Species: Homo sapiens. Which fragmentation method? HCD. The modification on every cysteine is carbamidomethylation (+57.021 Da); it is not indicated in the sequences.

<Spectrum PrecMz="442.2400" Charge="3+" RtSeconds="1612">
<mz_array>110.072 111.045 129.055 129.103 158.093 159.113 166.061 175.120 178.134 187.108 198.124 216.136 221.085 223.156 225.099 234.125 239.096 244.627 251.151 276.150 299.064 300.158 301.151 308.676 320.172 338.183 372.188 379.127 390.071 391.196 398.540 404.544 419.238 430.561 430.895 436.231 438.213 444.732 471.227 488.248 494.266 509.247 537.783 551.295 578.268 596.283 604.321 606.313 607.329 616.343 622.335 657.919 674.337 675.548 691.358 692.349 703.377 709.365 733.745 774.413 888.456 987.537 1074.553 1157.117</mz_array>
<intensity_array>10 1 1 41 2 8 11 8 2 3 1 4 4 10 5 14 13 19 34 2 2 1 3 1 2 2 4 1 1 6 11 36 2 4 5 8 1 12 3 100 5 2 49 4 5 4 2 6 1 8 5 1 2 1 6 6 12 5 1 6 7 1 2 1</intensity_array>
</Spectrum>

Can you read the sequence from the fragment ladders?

For the precursor at m/z 442.2400 in charge state 3+, the neutral mass is 1323.698 Da.

y series | from C-terminus | start H2O + H+ (19.018):
y1 175.120: +156.102 = R
y3 391.196: +216.076 = a mass that would fit D + T, or E + S
y4 488.248: +97.052 = P
y5 616.343: +128.095 = K
y6 703.377: +87.034 = S
y7 774.413: +71.036 = A
y8 888.456: +114.043 = N
y(n) 1074.553: +186.097 = a mass that would fit W, or S + V
Intact peptide (MH+) less the final y ion: 250.15 = a mass that would fit H + L/I

b ions read from the N-terminal end; the starting point is a proton (1.007):
b2 251.151: +250.144 = a mass that would fit H + L/I
b3 338.183: +87.032 = S
b5 551.295: +213.112 = a mass that would fit G + R, or N + V
b6 622.335: +71.040 = A
b7 709.365: +87.030 = S

Joining the ladders at b 338.183 and y 888.456: 99.07 = V

From these steps alone: <gap 250.144>SVNASKP<gap 216.076>R.

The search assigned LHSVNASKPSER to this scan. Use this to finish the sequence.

LH weighs 250.143, for the gap of 250.144.
SE weighs 216.075, for the gap of 216.076.
Total: 1323.690 Da calculated, 1323.698 Da from the precursor.

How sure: 0.99
Labelled peaks: y4 (488.248), y10^2 (537.783), y11^3 (404.544), b2 (251.151), y4^2 (244.627), y8^2 (444.732), y6 (703.377), imm. H (110.072), a2 (223.156), internal SV-CO (159.113), y1 (175.120), y5 (616.343), prec-H2O^3 (436.231), y8 (888.456), y11^2 (606.313), y3 (391.196), y7 (774.413), b7-H2O (691.358), b6 (622.335), y9^2 (494.266), internal HS (225.099), b7 (709.365), b5 (551.295), internal SK (216.136), internal SVNA (372.188), internal SVN (301.151), y4-NH3 (471.227), internal SV (187.108), b8^2 (419.238), b3-H2O (320.172), y1-NH3 (158.093), y10 (1074.553), b3 (338.183), b6-H2O (604.321), b5^2 (276.150), internal HSVN (438.213), internal SK-H2O (198.124), y5^2 (308.676)